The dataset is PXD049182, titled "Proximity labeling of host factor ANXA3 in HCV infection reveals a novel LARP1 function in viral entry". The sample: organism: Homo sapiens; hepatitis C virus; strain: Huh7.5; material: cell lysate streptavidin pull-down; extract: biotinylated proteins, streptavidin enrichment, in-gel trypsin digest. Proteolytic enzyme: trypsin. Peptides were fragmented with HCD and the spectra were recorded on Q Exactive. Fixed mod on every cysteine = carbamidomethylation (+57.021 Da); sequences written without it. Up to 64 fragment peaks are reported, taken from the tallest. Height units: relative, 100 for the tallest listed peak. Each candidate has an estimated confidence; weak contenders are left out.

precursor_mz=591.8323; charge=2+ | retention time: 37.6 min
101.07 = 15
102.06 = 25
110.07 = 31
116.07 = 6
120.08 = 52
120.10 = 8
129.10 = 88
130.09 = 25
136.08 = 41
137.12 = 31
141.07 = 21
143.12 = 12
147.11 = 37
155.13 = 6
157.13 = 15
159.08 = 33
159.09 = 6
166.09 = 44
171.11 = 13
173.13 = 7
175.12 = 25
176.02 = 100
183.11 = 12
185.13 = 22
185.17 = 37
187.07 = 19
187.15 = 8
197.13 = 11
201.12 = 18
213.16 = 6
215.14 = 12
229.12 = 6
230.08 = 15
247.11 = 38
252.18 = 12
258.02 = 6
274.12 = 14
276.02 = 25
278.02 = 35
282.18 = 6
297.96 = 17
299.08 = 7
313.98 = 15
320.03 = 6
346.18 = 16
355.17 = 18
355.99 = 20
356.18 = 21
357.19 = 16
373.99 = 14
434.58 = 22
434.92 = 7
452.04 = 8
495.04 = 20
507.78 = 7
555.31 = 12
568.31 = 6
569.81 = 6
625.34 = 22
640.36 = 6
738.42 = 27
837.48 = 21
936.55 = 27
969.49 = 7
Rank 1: VM[Oxidation]VVLGPQTGR[Label:13C(6)15N(4)]
Confidence in the match: 0.90
Competing matches: none found
Modifications: oxidation on M2 and a heavy SILAC label on R11
Molecular formula: C44[13C]6H89N11[15N]4O15S
Calculated mass: 1181.6466 Da
Precursor mass error: +2.9 ppm
Matched intensity: 16%
Bond coverage: 6 of 10
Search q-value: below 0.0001
From protein: G-patch domain and KOW motifs-containing protein (GPKOW, Q92917)
Location: 422-432
Residues the ladder does not order: V1-M2, P7-G10
Peak annotations: 101.07 is imm(Q), 183.11 is b2-CH4SO, 185.13 is y1, 247.11 is b2, 282.18 is b3-CH4SO, 346.18 is b3, 568.31 is y5, 625.34 is y6, 738.42 is y7, 837.48 is y8, 936.55 is y9